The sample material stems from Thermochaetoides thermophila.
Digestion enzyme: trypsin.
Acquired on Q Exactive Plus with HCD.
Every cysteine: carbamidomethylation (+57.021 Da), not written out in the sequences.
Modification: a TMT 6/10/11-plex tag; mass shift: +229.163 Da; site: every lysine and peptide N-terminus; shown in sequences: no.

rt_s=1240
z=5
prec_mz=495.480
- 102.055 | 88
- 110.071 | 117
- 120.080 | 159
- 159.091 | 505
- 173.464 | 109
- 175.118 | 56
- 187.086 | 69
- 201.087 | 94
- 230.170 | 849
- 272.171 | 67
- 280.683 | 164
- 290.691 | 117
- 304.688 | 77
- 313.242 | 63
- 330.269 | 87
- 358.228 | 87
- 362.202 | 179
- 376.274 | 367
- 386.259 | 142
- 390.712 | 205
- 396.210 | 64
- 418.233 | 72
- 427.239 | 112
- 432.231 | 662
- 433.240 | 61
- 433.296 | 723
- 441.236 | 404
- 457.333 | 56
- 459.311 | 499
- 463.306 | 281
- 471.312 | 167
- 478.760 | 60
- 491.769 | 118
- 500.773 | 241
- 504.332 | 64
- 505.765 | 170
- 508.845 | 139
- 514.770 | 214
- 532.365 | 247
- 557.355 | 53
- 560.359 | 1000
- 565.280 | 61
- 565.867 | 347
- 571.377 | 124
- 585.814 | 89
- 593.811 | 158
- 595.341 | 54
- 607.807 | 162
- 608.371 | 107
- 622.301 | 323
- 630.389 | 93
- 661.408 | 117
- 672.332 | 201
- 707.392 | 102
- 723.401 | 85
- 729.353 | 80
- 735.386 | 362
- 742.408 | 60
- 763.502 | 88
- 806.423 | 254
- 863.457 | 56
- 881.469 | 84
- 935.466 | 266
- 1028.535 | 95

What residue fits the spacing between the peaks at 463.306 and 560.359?
Delta = 97.053; match: proline (P) (residue mass 97.053).

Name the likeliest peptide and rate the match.
QLHDGTFWENVKPSK
Confidence in the match: 99%

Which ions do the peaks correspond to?
102.06: imm. E; 110.07: imm. H; 120.08: imm. F; 159.09: imm. W; 230.17: tag ion; 272.17: y3-NH3++; 280.68: y3++; 304.69: b3++; 358.23: b1+; 362.20: b4++; 376.27: y1+; 390.71: b5++; 432.23: b6-H2O++; 441.24: b6++; 457.33: internal-VK; 459.31: y4++; 463.31: y2+; 471.31: b2+; 505.77: b7-H2O++; 508.85: y5++; 514.77: b7++; 557.36: y6-NH3++; 560.36: y3+; 565.87: y6++; 571.38: internal-NVK; 607.81: b8++; 608.37: b3+; 630.39: y7++; 672.33: b9++; 723.40: b4+; 729.35: b10++; 863.46: b6-H2O+; 881.47: b6+; 1028.54: b7+

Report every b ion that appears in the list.
b1, b2, b3, b4, b5, b6, b7, b8, b9 and b10.

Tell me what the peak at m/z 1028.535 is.
The m/z 1028.535 peak is b7+, meaning the first 7 residues (QLHDGTF), charge 1+.

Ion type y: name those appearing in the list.
y1, y2, y3, y4, y5, y6 and y7.